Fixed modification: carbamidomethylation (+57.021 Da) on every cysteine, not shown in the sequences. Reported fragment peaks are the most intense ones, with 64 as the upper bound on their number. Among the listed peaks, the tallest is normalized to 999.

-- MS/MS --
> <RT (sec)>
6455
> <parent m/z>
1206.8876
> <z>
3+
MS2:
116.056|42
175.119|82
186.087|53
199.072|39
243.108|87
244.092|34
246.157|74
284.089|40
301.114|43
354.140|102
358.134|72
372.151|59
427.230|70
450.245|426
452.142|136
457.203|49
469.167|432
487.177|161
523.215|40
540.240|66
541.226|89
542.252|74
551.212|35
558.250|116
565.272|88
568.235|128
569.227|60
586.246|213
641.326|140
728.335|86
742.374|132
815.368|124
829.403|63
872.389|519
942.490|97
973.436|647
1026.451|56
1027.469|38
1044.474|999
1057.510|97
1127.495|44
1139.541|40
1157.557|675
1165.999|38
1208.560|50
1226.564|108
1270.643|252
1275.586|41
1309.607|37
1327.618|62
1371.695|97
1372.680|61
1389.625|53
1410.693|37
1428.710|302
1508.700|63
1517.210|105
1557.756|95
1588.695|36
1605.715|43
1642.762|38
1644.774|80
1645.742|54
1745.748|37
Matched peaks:
175.119: y1
186.087: int GQ
243.108: int GGQ
244.092: b3
246.157: y2
301.114: int GQD
354.140: b4-H2O
358.134: int GGQD
372.151: b4
427.230: int PSNK
450.245: y4
469.167: b5-H2O
487.177: b5
558.250: a6
565.272: y5
568.235: b6-H2O
586.246: b6
641.326: int PSNKDV
728.335: y6
815.368: y7
872.389: y8
973.436: y9
1044.474: y10
1127.495: b11
1139.541: y11-H2O
1157.557: y11
1165.999: b22-H2O^2
1208.560: b12-H2O
1226.564: b12
1270.643: y12
1309.607: b13-H2O
1327.618: b13
1371.695: y13
1410.693: y14-H2O
1428.710: y14
1508.700: y28-NH3^2
1517.210: y28^2
1557.756: y15
1642.762: b16
1644.774: y16
Possible identities:
#1 EGGQDVPSNKDVTSLDW(+31.99)NSEGTLLATGSYDGFAR (fairly confident, 85%)
Modified residues: dioxidation on W17 | Molecular formula: C153H232N42O60 | Theoretical neutral mass: 3617.6394 Da | Share of listed intensity explained: 82% | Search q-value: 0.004 | Observed mass: 3617.641 Da | Order not shown by the fragments: E1-G3, P7-D11, S14-D16, W17-N18, G31-F32

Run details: Species of origin: Mus musculus. Sample conditions: strain: Flp-In T-REx 293; material: cells; genotype: TBLR1 knockout; treatment: bait: wild-type TBLR1-mCherry. Digestion protease: trypsin. The data were collected using HCD fragmentation.